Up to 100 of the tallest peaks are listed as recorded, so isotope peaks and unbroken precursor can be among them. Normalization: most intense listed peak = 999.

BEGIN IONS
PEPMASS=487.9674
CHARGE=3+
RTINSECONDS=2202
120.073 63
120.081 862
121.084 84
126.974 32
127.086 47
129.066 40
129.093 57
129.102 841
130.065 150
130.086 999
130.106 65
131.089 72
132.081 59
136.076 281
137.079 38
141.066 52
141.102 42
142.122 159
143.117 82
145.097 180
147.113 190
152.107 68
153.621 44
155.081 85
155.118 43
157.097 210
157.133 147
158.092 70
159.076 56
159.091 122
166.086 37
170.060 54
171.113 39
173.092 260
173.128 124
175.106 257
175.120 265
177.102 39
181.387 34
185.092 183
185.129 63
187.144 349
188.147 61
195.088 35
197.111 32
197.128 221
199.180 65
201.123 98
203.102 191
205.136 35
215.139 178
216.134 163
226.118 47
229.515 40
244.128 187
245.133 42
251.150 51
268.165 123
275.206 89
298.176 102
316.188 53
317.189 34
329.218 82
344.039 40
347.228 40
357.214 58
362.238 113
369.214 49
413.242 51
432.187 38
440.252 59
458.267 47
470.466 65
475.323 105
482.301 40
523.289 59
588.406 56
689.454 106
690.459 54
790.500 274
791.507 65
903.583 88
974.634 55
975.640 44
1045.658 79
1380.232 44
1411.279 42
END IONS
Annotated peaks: [(147.113, "y1 +K"), (275.206, "y2 +K"), (362.238, "y3 +S"), (475.323, "y4 +L"), (588.406, "y5 +I"), (689.454, "y6 +T"), (790.500, "y7 +T"), (903.583, "y8 +I"), (1045.658, "y10 +AA"), (203.102, "b2 +TT"), (316.188, "b3 +L"), (129.102, "y1-H2O"), (130.086, "y1-NH3"), (185.092, "b2-H2O"), (298.176, "b3-H2O"), (175.106, "a2"), (226.118, "internal TAA-H2O"), (244.128, "internal TAA"), (329.218, "internal LSK"), (357.214, "internal LTAA"), (130.106, "y1-H2O isotope"), (131.089, "y1-NH3 isotope"), (245.133, "internal TAA isotope"), (690.459, "y6 isotope"), (791.507, "y7 isotope")]
Candidate peptides:
* TTLTAAITTILSKK 99%
Modified residues: none | Chemical formula: C65H120N16O21 | Monoisotopic mass: 1460.8814 Da | Error: -0.7 ppm | Matched intensity: 42% | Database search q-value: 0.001 | Measured neutral mass: 1460.880 Da | Stretches of unproven order: none

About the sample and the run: Recorded for this sample: organism: polyphosphate accumulating organism enrichment (Ca. Accumulibacter, Dechloromonas); material: extracellular polymeric substances of enrichment biomass; treatment: 13C-acetate labelling; medium: mineral medium with acetate and yeast extract; setting: anaerobic-aerobic sequencing batch reactor, end of aerobic phase; extract: alkaline EPS extraction (0.1 M NaOH, 80 °C). Proteins were subjected to digestion with trypsin. Spectra from Q Exactive, fragmentation method HCD.